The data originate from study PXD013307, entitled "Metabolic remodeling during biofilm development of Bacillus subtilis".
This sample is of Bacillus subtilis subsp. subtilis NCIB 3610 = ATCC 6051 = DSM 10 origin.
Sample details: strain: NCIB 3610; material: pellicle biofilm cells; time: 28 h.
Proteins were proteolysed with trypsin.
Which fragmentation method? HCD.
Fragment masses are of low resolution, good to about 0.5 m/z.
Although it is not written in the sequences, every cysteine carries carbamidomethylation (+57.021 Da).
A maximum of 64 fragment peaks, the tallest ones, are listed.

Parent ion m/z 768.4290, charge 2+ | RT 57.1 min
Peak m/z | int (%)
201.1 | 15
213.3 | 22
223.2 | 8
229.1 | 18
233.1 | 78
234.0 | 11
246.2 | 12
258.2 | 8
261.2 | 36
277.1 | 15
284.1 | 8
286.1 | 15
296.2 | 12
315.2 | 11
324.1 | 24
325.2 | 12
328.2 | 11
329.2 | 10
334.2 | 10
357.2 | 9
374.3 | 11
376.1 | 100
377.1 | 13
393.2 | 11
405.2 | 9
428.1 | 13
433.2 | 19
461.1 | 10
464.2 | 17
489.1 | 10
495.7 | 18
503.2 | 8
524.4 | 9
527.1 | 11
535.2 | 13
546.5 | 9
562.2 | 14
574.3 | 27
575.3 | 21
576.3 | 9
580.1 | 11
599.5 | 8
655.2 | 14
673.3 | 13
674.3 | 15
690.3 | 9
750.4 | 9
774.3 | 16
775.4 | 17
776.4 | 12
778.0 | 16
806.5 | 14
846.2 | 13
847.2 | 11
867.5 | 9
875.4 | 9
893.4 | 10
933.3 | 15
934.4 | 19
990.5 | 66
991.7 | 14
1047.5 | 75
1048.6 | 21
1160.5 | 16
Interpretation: FIDLGPSGTLAAFVK, 99%
Elemental formula: C73H114N16O20 | Calculated mass: 1534.8395 Da | Mass error: +2.5 ppm | Cleavages seen: 10 of 14 | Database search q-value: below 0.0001 | Taxon: Bacillus subtilis | Precursor neutral mass: 1534.843 Da | Residues whose order the peaks leave open: F1-I2, G8-L10, V14-K15
Marked peaks:
376.1: b3
233.1: a2
1047.5: y11
990.5: y10
261.2: b2
1048.6: y11 M+1
495.7: y10^2
229.1: y2-17
464.2: y4
1160.5: y12
806.5: y8
991.7: y10 M+1
535.2: y5
377.1: b3 M+1
246.2: y2
393.2: y3
461.1: a4
489.1: b4
893.4: y9
524.4: y11^2
875.4: y9-18